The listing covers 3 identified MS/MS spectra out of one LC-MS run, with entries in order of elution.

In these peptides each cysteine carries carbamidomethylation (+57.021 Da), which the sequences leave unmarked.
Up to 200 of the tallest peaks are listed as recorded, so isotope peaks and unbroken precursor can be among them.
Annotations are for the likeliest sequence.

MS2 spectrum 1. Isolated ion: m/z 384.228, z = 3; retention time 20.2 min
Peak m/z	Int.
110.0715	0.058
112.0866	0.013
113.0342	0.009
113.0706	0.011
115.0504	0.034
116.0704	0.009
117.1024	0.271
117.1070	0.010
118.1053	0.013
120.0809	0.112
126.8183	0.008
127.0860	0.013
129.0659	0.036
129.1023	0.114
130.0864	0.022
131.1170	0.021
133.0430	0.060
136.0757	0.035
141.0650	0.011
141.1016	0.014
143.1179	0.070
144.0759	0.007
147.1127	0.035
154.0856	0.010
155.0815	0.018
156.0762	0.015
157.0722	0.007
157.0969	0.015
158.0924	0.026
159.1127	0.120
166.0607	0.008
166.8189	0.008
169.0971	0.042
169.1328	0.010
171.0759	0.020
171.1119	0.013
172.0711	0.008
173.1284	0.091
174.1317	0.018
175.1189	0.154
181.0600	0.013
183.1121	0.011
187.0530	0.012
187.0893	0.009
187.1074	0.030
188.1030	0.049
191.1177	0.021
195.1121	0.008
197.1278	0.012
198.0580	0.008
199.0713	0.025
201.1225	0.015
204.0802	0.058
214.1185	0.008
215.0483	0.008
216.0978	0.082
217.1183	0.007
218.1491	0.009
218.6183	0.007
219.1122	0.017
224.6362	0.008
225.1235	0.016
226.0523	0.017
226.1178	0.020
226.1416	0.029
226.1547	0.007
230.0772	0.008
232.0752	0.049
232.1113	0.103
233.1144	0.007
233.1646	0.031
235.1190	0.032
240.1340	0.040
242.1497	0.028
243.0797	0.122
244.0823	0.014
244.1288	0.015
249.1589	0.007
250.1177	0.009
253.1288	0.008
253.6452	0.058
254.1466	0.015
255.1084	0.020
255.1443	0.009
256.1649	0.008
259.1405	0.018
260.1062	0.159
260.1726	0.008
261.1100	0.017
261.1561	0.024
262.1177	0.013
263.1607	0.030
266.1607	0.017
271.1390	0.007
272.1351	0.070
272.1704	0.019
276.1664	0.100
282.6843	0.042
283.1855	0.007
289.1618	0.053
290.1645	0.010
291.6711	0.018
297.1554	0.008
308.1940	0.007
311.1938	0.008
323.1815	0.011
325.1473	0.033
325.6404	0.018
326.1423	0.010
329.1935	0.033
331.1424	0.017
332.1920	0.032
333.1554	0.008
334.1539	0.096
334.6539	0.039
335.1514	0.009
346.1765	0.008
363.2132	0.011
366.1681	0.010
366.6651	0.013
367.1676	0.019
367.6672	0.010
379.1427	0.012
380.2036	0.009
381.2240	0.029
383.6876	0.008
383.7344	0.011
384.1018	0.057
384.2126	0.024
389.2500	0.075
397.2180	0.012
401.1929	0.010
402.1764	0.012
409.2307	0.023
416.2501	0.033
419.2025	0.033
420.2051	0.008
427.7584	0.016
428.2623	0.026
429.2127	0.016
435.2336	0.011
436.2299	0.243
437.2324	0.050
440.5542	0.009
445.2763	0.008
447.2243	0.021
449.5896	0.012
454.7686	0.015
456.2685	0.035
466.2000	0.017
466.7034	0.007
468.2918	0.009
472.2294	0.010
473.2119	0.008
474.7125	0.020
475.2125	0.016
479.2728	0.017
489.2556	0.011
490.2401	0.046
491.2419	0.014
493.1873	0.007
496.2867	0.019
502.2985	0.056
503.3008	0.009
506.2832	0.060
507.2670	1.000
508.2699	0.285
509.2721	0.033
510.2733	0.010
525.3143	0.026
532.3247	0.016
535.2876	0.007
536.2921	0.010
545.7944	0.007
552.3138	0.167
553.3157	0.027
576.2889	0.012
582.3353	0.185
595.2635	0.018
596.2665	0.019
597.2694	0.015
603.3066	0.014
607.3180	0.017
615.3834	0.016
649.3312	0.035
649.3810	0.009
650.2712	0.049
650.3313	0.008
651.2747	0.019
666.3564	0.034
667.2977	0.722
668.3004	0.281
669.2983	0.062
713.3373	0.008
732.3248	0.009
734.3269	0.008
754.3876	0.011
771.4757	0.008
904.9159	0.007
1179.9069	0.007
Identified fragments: [(147.1127, "y_1 +K"), (261.1561, "y_2 +N"), (332.1920, "y_3 +A"), (445.2763, "y_4 +L"), (502.2985, "y_5 +G"), (615.3834, "y_6 +L"), (308.1940, "y_6^2+"), (771.4757, "y_8 +GV"), (454.7686, "y_9^2+ +H"), (380.2036, "b_2 +K(gg)H"), (536.2921, "b_4 +GV"), (649.3810, "b_5 +L"), (129.1023, "y_1-H2O"), (130.0864, "y_1-NH3"), (244.1288, "y_2-NH3"), (409.2307, "a_3"), (110.0715, "imm(H)"), (503.3008, "y_5 isotope")]
Leading candidate: K(gg)HGVLGLANK
Assignment confidence: 0.90
PTMs: a diglycine remnant of ubiquitin on K1 | Explained intensity: 6% | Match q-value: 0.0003 | Species: Phaffia rhodozyma

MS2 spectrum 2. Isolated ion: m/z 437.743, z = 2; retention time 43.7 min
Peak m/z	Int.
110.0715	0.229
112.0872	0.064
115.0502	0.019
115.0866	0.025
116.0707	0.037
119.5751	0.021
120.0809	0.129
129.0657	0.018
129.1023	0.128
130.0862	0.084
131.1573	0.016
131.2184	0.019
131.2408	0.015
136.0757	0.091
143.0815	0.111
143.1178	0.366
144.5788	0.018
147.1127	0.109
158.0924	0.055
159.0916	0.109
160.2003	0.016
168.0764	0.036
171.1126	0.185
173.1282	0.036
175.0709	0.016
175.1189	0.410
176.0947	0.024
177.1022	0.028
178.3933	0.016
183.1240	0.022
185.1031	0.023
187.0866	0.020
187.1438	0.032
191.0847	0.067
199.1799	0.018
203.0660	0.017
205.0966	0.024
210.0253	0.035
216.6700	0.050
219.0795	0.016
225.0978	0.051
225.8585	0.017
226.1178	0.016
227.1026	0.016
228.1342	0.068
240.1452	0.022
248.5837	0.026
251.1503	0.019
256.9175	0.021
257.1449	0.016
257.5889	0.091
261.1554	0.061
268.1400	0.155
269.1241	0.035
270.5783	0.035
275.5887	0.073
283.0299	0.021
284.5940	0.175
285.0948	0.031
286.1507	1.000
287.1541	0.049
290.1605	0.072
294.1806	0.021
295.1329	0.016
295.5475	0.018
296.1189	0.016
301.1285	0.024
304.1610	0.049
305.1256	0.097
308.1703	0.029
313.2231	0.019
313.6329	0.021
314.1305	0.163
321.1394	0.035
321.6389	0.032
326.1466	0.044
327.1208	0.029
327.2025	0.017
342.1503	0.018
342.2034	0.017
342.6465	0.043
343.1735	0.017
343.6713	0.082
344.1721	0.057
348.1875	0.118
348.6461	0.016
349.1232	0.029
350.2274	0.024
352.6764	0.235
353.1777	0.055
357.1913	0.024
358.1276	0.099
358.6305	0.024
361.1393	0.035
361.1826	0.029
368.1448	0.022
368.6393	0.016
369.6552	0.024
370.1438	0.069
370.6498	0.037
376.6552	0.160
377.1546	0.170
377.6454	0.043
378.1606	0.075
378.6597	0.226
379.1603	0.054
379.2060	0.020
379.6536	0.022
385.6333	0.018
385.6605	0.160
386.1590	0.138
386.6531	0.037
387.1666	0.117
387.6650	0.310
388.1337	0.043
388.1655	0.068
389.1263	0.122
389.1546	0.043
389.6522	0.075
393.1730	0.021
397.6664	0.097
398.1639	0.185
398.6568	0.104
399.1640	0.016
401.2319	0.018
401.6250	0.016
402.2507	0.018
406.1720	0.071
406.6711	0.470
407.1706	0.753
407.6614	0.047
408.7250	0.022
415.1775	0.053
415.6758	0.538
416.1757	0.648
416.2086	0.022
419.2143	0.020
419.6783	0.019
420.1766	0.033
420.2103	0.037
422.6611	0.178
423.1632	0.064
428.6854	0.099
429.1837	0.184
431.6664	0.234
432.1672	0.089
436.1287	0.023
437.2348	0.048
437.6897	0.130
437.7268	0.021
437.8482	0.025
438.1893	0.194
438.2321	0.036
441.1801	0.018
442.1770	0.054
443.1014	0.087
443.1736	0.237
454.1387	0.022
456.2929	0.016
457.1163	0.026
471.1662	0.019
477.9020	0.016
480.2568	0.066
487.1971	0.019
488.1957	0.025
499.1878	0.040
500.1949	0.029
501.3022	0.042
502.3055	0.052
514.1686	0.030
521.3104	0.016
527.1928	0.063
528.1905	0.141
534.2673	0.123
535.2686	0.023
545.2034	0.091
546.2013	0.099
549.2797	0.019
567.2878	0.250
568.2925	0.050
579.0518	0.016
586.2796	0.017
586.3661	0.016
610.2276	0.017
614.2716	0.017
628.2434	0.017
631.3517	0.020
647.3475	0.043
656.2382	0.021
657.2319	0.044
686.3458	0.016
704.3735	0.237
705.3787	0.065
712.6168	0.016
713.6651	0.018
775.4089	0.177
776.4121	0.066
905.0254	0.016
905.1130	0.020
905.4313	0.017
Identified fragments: [(147.1127, "y_1 +K"), (261.1554, "y_2 +N"), (348.1875, "y_3 +S"), (534.2673, "y_4 +W"), (647.3475, "y_5 +L"), (704.3735, "y_6 +G"), (775.4089, "y_7 +A"), (171.1126, "b_2 +VA"), (228.1342, "b_3 +G"), (129.1023, "y_1-H2O"), (130.0862, "y_1-NH3"), (379.2060, "y_7-H2O^2+"), (143.1178, "a_2"), (159.0916, "imm(W)"), (535.2686, "y_4 isotope"), (705.3787, "y_6 isotope"), (776.4121, "y_7 isotope")]
Leading candidate: VAGLWSNK
Assignment confidence: 0.90
PTMs: none | Explained intensity: 13% | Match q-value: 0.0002 | Species: Phaffia rhodozyma

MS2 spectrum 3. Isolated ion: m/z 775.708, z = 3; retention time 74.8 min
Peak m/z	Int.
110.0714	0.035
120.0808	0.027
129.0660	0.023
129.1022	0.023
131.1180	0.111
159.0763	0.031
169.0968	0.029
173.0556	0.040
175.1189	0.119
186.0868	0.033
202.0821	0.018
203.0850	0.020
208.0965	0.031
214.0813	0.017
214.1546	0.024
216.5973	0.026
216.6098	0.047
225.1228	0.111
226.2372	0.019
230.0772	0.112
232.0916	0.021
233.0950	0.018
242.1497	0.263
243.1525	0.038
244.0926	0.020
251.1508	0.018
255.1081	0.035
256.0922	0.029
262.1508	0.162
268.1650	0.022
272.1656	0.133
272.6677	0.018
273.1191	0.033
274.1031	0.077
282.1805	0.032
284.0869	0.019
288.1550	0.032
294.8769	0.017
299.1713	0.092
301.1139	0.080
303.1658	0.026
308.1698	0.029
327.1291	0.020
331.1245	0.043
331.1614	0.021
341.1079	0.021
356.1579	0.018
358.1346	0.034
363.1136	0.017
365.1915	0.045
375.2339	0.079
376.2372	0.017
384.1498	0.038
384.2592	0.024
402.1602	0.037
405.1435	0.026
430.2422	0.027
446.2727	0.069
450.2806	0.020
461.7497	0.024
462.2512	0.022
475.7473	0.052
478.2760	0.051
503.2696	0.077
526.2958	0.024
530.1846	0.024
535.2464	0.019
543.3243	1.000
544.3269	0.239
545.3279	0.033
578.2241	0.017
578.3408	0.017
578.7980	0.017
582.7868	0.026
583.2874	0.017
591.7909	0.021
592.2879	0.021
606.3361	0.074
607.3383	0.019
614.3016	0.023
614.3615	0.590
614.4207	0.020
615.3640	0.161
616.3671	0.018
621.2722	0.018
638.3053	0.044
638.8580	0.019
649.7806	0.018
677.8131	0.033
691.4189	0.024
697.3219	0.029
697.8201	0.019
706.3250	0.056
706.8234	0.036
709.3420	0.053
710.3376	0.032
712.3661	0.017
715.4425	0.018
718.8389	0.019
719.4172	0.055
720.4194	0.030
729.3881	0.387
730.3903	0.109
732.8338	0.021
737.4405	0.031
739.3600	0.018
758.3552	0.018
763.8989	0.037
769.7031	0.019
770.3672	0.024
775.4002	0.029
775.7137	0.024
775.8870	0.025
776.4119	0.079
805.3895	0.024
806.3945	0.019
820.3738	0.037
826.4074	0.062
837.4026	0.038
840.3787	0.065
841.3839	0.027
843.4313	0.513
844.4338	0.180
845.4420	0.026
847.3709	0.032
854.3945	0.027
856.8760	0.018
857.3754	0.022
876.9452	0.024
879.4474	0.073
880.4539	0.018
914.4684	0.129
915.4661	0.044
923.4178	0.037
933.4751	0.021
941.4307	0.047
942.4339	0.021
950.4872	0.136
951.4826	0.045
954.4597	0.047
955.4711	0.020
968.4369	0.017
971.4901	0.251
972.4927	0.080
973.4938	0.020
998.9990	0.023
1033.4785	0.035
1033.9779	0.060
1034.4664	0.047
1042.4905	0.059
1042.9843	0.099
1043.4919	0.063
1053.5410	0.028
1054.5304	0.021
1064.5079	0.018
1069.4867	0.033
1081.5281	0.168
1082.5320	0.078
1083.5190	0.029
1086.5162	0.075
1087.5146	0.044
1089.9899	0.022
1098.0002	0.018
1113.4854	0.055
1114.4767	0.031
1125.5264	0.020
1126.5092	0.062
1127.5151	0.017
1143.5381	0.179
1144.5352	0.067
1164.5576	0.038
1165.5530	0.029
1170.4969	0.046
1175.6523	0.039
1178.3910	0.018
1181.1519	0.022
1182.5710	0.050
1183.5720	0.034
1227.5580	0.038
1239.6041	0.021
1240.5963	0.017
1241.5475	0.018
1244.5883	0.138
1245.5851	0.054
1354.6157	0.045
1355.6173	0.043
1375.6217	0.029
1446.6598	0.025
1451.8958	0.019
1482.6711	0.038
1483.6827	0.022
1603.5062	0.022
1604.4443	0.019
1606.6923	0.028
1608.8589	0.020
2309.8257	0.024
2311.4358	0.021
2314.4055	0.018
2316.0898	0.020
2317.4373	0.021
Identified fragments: [(175.1189, "y_1 +R"), (262.1508, "y_2 +S"), (375.2339, "y_3 +L"), (446.2727, "y_4 +A"), (543.3243, "y_5 +P"), (272.1656, "y_5^2+"), (614.3615, "y_6 +A"), (729.3881, "y_7 +D"), (843.4313, "y_8 +N"), (914.4684, "y_9 +A"), (971.4901, "y_10 +G"), (1086.5162, "y_11 +D"), (1143.5381, "y_12 +G"), (1244.5883, "y_13 +T"), (1375.6217, "y_14 +M"), (1446.6598, "y_15 +A"), (1606.6923, "y_16 +C"), (1042.4905, "y_21^2+"), (242.1497, "b_2 +IQ"), (299.1713, "b_3 +G"), (606.3361, "b_6 +LGH"), (719.4172, "b_7 +L"), (879.4474, "b_8 +C"), (950.4872, "b_9 +A"), (475.7473, "b_9^2+"), (1081.5281, "b_10 +M"), (1182.5710, "b_11 +T"), (591.7909, "b_11^2+"), (1239.6041, "b_12 +G"), (1354.6157, "b_13 +D"), (677.8131, "b_13^2+"), (706.3250, "b_14^2+ +G"), (1482.6711, "b_15 +A"), (526.2958, "y_5-NH3"), (712.3661, "y_7-NH3"), (826.4074, "y_8-NH3"), (954.4597, "y_10-NH3"), (1069.4867, "y_11-NH3"), (535.2464, "y_11-NH3^2+"), (1125.5264, "y_12-H2O"), (1126.5092, "y_12-NH3"), (1227.5580, "y_13-NH3"), (1033.4785, "y_21-H2O^2+"), (1033.9779, "y_21-NH3^2+"), (1098.0002, "y_22-NH3^2+"), (225.1228, "b_2-NH3"), (1064.5079, "b_10-NH3"), (1164.5576, "b_11-H2O"), (582.7868, "b_11-H2O^2+"), (697.3219, "b_14-H2O^2+"), (732.8338, "b_15-H2O^2+"), (847.3709, "b_17-H2O^2+"), (214.1546, "a_2"), (578.3408, "a_6"), (769.7031, "parent-H2O^3+"), (129.0660, "int(GA)"), (159.0763, "int(TG)"), (169.0968, "int(AP)"), (173.0556, "int(GD)"), (186.0868, "int(QG)"), (202.0821, "int(ND-CO)"), (203.0850, "int(AM)"), (230.0772, "int(ND)"), (233.0950, "int(MT)"), (244.0926, "int(DGA)"), (251.1508, "int(HL)"), (256.0922, "int(TGD-H2O)"), (274.1031, "int(TGD)"), (282.1805, "int(PAL)"), (301.1139, "int(AND)"), (308.1698, "int(LGH)"), (331.1245, "int(TGDG)"), (358.1346, "int(DGAN)"), (363.1136, "int(CAM)"), (365.1915, "int(GLGH)"), (405.1435, "int(MTGD)"), (110.0714, "imm(H)"), (243.1525, "b_2 isotope"), (272.6677, "y_5^2+ isotope"), (376.2372, "y_3 isotope"), (544.3269, "y_5 isotope"), (545.3279, "y_5 2nd isotope"), (583.2874, "b_11-H2O^2+ isotope"), (592.2879, "b_11^2+ isotope"), (607.3383, "b_6 isotope"), (615.3640, "y_6 isotope"), (616.3671, "y_6 2nd isotope"), (697.8201, "b_14-H2O^2+ isotope"), (706.8234, "b_14^2+ isotope"), (720.4194, "b_7 isotope"), (730.3903, "y_7 isotope"), (844.4338, "y_8 isotope"), (845.4420, "y_8 2nd isotope"), (880.4539, "b_8 isotope"), (915.4661, "y_9 isotope"), (951.4826, "b_9 isotope"), (955.4711, "y_10-NH3 isotope"), (972.4927, "y_10 isotope"), (973.4938, "y_10 2nd isotope"), (1042.9843, "y_21^2+ isotope"), (1043.4919, "y_21^2+ 2nd isotope"), (1082.5320, "b_10 isotope"), (1087.5146, "y_11 isotope"), (1127.5151, "y_12-NH3 isotope"), (1144.5352, "y_12 isotope"), (1165.5530, "b_11-H2O isotope"), (1183.5720, "b_11 isotope"), (1245.5851, "y_13 isotope"), (1355.6173, "b_13 isotope"), (1483.6827, "b_15 isotope")]
Leading candidate: IQGLGHLCAMTGDGANDAPALSR
Assignment confidence: 0.99
PTMs: only the fixed ones | Explained intensity: 77% | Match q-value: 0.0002

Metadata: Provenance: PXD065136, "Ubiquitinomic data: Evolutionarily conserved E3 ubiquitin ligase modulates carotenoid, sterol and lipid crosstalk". Organism of origin: Phaffia rhodozyma. The sample: strain: CBS 6938; genotype: wild type; material: cells; time: 12 h culture; extract: K-ε-GG ubiquitin remnant peptide enrichment. Digestion enzyme: trypsin. Data were collected with HCD fragmentation on Q Exactive HF-X.